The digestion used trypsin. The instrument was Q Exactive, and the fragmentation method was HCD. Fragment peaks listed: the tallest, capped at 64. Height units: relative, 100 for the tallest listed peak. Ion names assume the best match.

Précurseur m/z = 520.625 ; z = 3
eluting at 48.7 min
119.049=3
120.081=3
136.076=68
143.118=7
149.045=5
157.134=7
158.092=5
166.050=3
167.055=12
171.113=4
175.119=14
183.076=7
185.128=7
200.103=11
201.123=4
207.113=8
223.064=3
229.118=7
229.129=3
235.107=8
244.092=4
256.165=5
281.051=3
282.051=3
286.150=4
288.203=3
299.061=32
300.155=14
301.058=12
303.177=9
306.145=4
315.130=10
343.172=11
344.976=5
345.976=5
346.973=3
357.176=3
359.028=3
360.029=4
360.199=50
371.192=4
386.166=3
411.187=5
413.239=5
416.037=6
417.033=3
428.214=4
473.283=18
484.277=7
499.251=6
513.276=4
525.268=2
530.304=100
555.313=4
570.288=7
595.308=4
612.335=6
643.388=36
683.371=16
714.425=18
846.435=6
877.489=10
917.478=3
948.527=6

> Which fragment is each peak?
136.076 = immonium Y, 143.118 = int(LG-28), 157.134 = int(LA-28), 158.092 = y1-17, 171.113 = int(LG), 175.119 = y1, 183.076 = b2-17, 185.128 = int(LA), 200.103 = b2, 201.123 = int(DL-28), 207.113 = int(AY-28), 229.118 = int(DL), 229.129 = y2-17, 235.107 = int(AY), 244.092 = int(QD), 256.165 = int(ALA), 286.150 = y3-17, 300.155 = int(DLA), 303.177 = y3, 306.145 = int(AYA), 315.130 = b3, 343.172 = y4-17, 357.176 = int(QDL), 360.199 = y4, 411.187 = b4-17, 413.239 = int(DLAL), 428.214 = b4, 473.283 = y5, 499.251 = b5, 513.276 = y6-17, 530.304 = y6, 595.308 = b6-17, 612.335 = b6, 643.388 = y7, 683.371 = b7, 714.425 = y8, 846.435 = b8, 877.489 = y9, 917.478 = b9, 948.527 = y10

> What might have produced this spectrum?
AQDLALAYALGIGGAR
Certainty: 99%